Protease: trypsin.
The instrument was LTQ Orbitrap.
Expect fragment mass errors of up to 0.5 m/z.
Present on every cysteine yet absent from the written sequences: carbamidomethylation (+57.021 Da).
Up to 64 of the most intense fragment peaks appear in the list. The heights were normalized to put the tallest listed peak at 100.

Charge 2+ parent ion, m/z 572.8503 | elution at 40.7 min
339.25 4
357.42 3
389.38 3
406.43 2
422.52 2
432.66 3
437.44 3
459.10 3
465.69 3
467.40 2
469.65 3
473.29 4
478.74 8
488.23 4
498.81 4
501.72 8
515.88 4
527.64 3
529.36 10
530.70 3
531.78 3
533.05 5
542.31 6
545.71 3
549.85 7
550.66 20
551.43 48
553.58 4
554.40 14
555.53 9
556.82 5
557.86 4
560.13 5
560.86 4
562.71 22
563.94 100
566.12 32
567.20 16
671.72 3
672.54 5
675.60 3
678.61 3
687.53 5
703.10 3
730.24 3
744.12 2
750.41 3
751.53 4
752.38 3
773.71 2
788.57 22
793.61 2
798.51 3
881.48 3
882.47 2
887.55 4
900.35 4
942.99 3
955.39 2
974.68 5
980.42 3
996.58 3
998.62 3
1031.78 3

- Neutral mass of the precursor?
  With 1.00728 as the proton mass, (m/z − 1.00728) × 2 = 1143.686 Da.

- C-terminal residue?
  Lysine (K).

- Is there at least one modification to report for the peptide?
  Modifications to report: none.

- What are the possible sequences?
  IGSVTLTNVLK - 0.99

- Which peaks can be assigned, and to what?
  339.25 b4-H2O
357.42 b4
473.29 y4
554.40 b6-NH3
563.94 parent-H2O++
672.54 b7
687.53 y6
788.57 y7
887.55 y8
974.68 y9
998.62 b10
1031.78 y10